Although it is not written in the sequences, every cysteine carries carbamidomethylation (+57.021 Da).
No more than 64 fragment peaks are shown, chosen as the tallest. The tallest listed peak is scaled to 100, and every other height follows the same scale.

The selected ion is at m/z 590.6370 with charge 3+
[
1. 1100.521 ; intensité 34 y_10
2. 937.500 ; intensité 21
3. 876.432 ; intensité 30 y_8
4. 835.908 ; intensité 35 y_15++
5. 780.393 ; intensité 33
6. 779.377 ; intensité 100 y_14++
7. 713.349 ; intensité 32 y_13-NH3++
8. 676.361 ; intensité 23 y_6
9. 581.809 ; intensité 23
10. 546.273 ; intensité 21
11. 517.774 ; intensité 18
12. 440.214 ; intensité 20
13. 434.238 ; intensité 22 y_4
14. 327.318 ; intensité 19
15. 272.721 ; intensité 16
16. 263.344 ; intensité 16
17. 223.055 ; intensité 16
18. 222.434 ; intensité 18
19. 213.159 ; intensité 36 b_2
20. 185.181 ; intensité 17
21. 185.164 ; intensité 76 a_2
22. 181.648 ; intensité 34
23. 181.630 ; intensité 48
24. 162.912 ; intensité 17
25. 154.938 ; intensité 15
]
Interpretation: VLDQTISHEAELATSR
How sure: fairly confident
Modifications: none | Calculated monoisotopic mass: 1768.8955 Da | Mass error: -3.6 ppm | Intensity explained: 53% | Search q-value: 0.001 | Protein: Spindle pole component BBP1 (BBP1, Q12365) | Taxon: Saccharomyces cerevisiae

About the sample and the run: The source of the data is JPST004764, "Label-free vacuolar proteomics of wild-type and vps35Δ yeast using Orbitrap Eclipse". The sample was prepared from Saccharomyces cerevisiae. Vacuole isolation from stationary-phase cells; digestion with the Preomics iST kit; label-free DDA on an Orbitrap Eclipse with FAIMS (-45/-65 V); Proteome Discoverer search against UniProt yeast, 1% FDR. The sample: strain: BY4741; material: isolated vacuoles; genotype: vps35 deletion; time: stationary phase. Protease for the digest: trypsin. Fragment spectra were generated by HCD and measured on Orbitrap Eclipse.